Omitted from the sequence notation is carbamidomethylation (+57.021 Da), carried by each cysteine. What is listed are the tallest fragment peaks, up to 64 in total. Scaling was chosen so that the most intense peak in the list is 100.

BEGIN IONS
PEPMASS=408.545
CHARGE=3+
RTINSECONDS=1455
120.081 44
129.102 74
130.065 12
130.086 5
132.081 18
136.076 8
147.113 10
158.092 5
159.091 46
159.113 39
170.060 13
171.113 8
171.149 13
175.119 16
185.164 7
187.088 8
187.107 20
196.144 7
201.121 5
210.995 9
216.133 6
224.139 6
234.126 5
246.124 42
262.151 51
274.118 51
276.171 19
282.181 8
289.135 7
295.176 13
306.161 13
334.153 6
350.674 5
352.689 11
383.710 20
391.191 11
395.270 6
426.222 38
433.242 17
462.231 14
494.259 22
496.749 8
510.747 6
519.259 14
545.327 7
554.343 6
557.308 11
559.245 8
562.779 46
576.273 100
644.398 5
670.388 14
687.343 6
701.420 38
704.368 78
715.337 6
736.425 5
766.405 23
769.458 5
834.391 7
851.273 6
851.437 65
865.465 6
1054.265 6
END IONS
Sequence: VSWFKNAESR
Estimated confidence: 0.99
Not ruled out: n/a
Monoisotopic mass: 1222.6095 Da | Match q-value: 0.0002 | Precursor neutral mass: 1222.613 Da
Labelled peaks: 120.081 is imm F, 158.092 is y1-NH3+, 159.091 is imm W, 159.113 is a2+, 175.119 is y1+, 187.107 is b2+, 246.124 is internal-SW-CO, 262.151 is y2+, 274.118 is internal-SW, 276.171 is internal-FK, 306.161 is internal-WF-CO, 334.153 is internal-WF, 352.689 is y6++, 391.191 is y3+, 426.222 is y7++, 462.231 is y4+, 510.747 is y8-NH3++, 519.259 is y8++, 559.245 is y5-NH3+, 562.779 is y9++, 576.273 is y5+, 687.343 is y6-NH3+, 704.368 is y6+, 851.437 is y7+

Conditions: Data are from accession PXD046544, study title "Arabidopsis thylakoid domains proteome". The material is from Arabidopsis thaliana. Sample details: strain: Col-0; genotype: wild type; material: thylakoid stroma lamellae fraction. Digest: trypsin. Fragmentation by HCD; spectra measured on Q Exactive.